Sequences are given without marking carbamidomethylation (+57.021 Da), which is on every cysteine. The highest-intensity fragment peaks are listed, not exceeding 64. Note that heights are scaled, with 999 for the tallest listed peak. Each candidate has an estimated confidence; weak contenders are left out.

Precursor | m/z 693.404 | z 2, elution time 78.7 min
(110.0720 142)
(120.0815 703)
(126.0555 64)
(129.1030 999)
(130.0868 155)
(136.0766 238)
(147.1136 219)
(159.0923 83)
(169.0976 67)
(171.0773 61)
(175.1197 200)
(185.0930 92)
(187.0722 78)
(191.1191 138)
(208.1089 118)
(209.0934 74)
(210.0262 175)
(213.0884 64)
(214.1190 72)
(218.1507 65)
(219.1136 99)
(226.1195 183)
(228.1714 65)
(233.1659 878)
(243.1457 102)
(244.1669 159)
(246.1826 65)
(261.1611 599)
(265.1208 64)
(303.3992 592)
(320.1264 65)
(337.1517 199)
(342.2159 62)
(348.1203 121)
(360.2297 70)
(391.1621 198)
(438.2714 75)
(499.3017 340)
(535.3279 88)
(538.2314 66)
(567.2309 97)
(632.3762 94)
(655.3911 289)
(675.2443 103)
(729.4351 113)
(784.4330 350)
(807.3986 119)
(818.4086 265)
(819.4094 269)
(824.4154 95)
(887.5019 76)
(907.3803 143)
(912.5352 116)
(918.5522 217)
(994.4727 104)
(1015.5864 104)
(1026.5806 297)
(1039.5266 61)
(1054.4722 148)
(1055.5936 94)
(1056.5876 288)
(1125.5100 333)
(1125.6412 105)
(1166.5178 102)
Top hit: FLVNKEGVPINR 0.99
Molecular formula: C63H104N18O17; Share of listed intensity explained: 34%; Cleavages seen: 7 of 11; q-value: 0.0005; Measured neutral mass: 1384.793 Da; Residues whose order the peaks leave open: F1-L2, G7-V8, P9-N11
Annotation:
(110.0720 142) = unassigned
(120.0815 703) = F immonium
(126.0555 64) = unassigned
(129.1030 999) = unassigned
(130.0868 155) = unassigned
(136.0766 238) = unassigned
(147.1136 219) = unassigned
(159.0923 83) = unassigned
(169.0976 67) = unassigned
(171.0773 61) = unassigned
(175.1197 200) = y1
(185.0930 92) = unassigned
(187.0722 78) = unassigned
(191.1191 138) = unassigned
(208.1089 118) = unassigned
(209.0934 74) = unassigned
(210.0262 175) = unassigned
(213.0884 64) = unassigned
(214.1190 72) = unassigned
(218.1507 65) = unassigned
(219.1136 99) = unassigned
(226.1195 183) = unassigned
(228.1714 65) = unassigned
(233.1659 878) = a2
(243.1457 102) = unassigned
(244.1669 159) = unassigned
(246.1826 65) = unassigned
(261.1611 599) = b2
(265.1208 64) = unassigned
(303.3992 592) = unassigned
(320.1264 65) = unassigned
(337.1517 199) = unassigned
(342.2159 62) = b3-H2O
(348.1203 121) = unassigned
(360.2297 70) = b3
(391.1621 198) = unassigned
(438.2714 75) = unassigned
(499.3017 340) = y4
(535.3279 88) = unassigned
(538.2314 66) = unassigned
(567.2309 97) = unassigned
(632.3762 94) = unassigned
(655.3911 289) = y6
(675.2443 103) = unassigned
(729.4351 113) = unassigned
(784.4330 350) = y7
(807.3986 119) = unassigned
(818.4086 265) = unassigned
(819.4094 269) = unassigned
(824.4154 95) = unassigned
(887.5019 76) = b8
(907.3803 143) = unassigned
(912.5352 116) = y8
(918.5522 217) = unassigned
(994.4727 104) = unassigned
(1015.5864 104) = unassigned
(1026.5806 297) = y9
(1039.5266 61) = unassigned
(1054.4722 148) = unassigned
(1055.5936 94) = unassigned
(1056.5876 288) = unassigned
(1125.5100 333) = unassigned
(1125.6412 105) = y10
(1166.5178 102) = unassigned

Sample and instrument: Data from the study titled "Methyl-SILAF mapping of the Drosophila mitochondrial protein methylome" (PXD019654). Sample from Drosophila melanogaster. Digestion: trypsin. The experiment used HCD for fragmentation.